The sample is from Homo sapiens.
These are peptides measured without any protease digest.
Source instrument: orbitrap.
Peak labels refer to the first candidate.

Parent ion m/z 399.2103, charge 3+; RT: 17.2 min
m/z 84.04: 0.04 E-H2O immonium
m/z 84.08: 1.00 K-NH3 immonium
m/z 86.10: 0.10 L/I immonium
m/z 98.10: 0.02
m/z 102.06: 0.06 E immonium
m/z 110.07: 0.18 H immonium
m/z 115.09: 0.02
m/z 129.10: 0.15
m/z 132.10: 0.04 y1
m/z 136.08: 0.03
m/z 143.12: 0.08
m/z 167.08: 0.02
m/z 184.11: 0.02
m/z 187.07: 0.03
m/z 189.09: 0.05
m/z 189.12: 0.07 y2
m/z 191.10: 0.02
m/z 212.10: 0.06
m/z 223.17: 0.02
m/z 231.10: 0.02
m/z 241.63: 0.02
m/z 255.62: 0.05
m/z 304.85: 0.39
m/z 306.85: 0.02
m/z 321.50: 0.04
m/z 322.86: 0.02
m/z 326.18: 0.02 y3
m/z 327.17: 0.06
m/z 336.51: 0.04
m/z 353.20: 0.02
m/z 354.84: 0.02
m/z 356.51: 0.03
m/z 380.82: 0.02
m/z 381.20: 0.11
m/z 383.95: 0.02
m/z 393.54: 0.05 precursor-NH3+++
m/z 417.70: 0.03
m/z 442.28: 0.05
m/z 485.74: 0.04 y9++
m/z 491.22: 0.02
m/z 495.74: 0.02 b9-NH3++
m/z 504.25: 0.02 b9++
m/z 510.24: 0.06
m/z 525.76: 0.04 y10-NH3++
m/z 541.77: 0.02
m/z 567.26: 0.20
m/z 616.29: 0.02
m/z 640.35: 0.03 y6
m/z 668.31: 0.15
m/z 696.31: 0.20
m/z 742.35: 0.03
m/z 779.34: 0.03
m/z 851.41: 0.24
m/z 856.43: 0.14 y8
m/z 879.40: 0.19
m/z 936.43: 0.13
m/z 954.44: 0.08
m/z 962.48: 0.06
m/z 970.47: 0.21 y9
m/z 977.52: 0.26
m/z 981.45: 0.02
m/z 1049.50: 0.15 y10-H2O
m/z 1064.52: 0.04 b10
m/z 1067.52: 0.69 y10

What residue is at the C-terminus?
L/I, that is, leucine or isoleucine.

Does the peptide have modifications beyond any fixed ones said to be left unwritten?
No modifications to list.

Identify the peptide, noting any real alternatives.
KPNSERTGHGL
Confidence in the match: 99%

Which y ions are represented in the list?
y1, y2, y3, y6, y8, y9 and y10.